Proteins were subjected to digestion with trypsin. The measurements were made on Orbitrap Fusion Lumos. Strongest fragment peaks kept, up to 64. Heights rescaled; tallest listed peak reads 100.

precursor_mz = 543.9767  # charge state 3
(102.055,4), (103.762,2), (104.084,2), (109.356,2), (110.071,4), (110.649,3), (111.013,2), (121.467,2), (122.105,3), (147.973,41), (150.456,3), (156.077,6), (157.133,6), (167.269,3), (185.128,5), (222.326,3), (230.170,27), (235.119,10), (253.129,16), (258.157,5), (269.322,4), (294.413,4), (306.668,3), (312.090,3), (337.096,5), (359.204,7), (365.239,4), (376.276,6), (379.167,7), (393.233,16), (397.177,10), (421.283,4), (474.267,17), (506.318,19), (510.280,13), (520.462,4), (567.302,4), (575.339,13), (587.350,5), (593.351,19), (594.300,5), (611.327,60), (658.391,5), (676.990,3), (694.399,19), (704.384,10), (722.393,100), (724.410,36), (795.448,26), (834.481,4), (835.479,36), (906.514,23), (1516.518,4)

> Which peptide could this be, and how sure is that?
[TMT6plex]-YISELAITTRPH 0.99

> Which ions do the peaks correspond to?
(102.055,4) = imm E, (103.762,2) = none, (104.084,2) = none, (109.356,2) = none, (110.071,4) = imm H, (110.649,3) = none, (111.013,2) = none, (121.467,2) = none, (122.105,3) = none, (147.973,41) = none, (150.456,3) = none, (156.077,6) = y1, (157.133,6) = int(LA-CO), (167.269,3) = none, (185.128,5) = int(LA), (222.326,3) = none, (230.170,27) = tag ion, (235.119,10) = y2-H2O, (253.129,16) = y2, (258.157,5) = int(TR), (269.322,4) = none, (294.413,4) = none, (306.668,3) = none, (312.090,3) = none, (337.096,5) = none, (359.204,7) = int(TTR), (365.239,4) = a1, (376.276,6) = none, (379.167,7) = none, (393.233,16) = b1, (397.177,10) = none, (421.283,4) = none, (474.267,17) = none, (506.318,19) = b2, (510.280,13) = y4, (520.462,4) = none, (567.302,4) = none, (575.339,13) = b3-H2O, (587.350,5) = none, (593.351,19) = b3, (594.300,5) = y5-NH3, (611.327,60) = y5, (658.391,5) = none, (676.990,3) = none, (694.399,19) = a4, (704.384,10) = b4-H2O, (722.393,100) = b4, (724.410,36) = y6, (795.448,26) = y7, (834.481,4) = none, (835.479,36) = b5, (906.514,23) = b6, (1516.518,4) = none

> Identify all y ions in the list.
y1, y2, y4, y5, y6 and y7.

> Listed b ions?
b1, b2, b3, b4, b5 and b6.